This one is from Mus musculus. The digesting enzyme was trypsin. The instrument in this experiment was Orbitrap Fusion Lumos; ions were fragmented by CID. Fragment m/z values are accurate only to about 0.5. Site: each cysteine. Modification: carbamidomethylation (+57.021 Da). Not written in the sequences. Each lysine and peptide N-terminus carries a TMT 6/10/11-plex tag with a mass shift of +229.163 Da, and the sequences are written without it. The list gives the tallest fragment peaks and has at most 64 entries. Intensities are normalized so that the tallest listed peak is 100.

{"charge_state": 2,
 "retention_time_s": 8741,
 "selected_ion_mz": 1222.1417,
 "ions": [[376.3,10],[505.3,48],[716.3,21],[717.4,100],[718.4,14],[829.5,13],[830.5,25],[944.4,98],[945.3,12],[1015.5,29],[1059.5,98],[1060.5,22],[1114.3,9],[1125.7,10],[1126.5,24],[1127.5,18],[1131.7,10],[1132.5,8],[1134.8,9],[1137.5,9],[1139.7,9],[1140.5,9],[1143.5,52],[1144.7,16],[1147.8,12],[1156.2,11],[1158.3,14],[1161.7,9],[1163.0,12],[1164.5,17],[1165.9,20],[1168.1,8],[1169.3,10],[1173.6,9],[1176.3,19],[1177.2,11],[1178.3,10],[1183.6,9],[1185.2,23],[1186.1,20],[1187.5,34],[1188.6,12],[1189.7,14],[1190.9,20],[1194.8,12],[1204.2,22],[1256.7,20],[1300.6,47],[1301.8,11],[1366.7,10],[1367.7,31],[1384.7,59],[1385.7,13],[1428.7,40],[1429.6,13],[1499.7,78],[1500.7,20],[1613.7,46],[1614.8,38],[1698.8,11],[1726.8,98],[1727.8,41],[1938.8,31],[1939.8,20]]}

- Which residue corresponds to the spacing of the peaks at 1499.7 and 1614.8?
  Taking the difference yields 115.1, in agreement with aspartate (D), residue mass 115.0.

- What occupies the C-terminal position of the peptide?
  Lysine, symbol K.

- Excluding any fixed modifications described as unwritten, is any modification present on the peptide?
  None to report.

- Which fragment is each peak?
  376.3: y1 +K; 505.3: y2 +E; 717.4: y4 +PD; 830.5: y5 +L; 1015.5: y7 +AN; 1143.5: y8 +Q; 1256.7: y9 +I; 1384.7: y10 +Q; 1499.7: y11 +D; 1614.8: y12 +D; 1727.8: y13 +L; 716.3: b5; 829.5: b6 +L; 1059.5: b8 +DD; 1187.5: b9 +Q; 1300.6: b10 +I; 1428.7: b11 +Q; 1613.7: b13 +AN; 1726.8: b14 +L; 1938.8: b16 +PD; 1126.5: y8-NH3; 1366.7: y10-H2O; 1367.7: y10-NH3; 1698.8: a14; 944.4: b7 or y6; 718.4: y4 13C; 1060.5: b8 13C; 1127.5: y8-NH3 13C; 1188.6: b9 13C; 1301.8: b10 13C; 1385.7: y10 13C; 1429.6: b11 13C; 1500.7: y11 13C; 1939.8: b16 13C

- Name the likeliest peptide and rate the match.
  AGTQELDDQIQANLPDEK (99%)

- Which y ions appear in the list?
  y1, y2, y4, y5, y7, y8, y9, y10, y11, y12 and y13.

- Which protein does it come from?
  Calpain-1 catalytic subunit (Capn1, O35350), residues 518 to 535.

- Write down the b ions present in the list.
  b5, b6, b8, b9, b10, b11, b13, b14 and b16.

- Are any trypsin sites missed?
  It has none.